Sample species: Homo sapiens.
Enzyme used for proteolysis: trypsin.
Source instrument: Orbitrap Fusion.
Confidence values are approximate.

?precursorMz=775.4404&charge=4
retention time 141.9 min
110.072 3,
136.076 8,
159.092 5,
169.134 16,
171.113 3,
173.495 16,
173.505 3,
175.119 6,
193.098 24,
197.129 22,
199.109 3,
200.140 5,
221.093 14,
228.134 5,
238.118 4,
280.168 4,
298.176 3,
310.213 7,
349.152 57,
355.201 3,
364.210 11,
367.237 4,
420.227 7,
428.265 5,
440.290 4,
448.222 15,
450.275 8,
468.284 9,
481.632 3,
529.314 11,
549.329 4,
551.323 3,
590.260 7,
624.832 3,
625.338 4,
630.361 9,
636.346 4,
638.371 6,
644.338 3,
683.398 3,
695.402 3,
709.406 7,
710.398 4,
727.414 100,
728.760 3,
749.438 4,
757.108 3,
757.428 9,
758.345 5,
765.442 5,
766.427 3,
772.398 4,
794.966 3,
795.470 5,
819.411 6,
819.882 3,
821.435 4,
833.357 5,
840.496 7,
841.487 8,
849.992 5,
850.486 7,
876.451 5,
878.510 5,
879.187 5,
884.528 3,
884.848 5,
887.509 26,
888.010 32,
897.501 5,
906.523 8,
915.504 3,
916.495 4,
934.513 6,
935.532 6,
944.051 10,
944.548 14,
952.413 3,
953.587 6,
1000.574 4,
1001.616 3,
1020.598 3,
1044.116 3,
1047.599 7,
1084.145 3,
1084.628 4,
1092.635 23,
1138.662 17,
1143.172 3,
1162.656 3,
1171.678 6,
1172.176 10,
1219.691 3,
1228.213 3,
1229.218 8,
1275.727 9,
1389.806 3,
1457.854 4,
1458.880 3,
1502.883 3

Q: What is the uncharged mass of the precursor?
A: 3097.732 Da, from (m/z − 1.00728) × 4.

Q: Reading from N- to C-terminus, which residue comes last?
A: R, arginine.

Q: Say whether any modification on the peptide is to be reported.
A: No.

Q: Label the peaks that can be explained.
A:
* 175.119 = y1
* 428.265 = y4
* 529.314 = y5
* 630.361 = y6
* 727.414 = y7
* 364.210 = y7^2
* 840.496 = y8
* 953.587 = y9
* 1138.662 = y11
* 1275.727 = y12
* 638.371 = y12^2
* 794.966 = y15^2
* 887.509 = y17^2
* 944.051 = y18^2
* 1044.116 = y20^2
* 1092.635 = y21^2
* 728.760 = y21^3
* 1143.172 = y22^2
* 1171.678 = y23^2
* 1228.213 = y24^2
* 884.528 = y26^3
* 221.093 = b2
* 349.152 = b3
* 448.222 = b4
* 644.338 = b6
* 757.428 = b7
* 915.504 = b9
* 709.406 = y7-18
* 355.201 = y7-18^2
* 468.284 = y9-18^2
* 849.992 = y16-18^2
* 850.486 = y16-17^2
* 878.510 = y17-18^2
* 935.532 = y18-17^2
* 1162.656 = y23-18^2
* 1219.691 = y24-17^2
* 193.098 = a2
* 420.227 = a4
* 169.134 = internal-VP-28
* 171.113 = internal-LG
* 197.129 = internal-VP
* 199.109 = internal-TP
* 200.140 = internal-QV-28
* 228.134 = internal-QV
* 280.168 = internal-PSL-18
* 298.176 = internal-PSL
* 310.213 = internal-PVL
* 367.237 = internal-PVLG
* 110.072 = imm H
* 136.076 = imm Y
* 795.470 = y15^2 isotope
* 888.010 = y17^2 isotope
* 944.548 = y18^2 isotope
* 1172.176 = y23^2 isotope

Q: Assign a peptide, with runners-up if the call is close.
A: GYQVPVLGTPSLLGQSLLHGQLIPTTGPVR, 0.99

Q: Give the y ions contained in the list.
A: y1, y4, y5, y6, y7, y8, y9, y11, y12, y15, y17, y18, y20, y21, y22, y23, y24 and y26.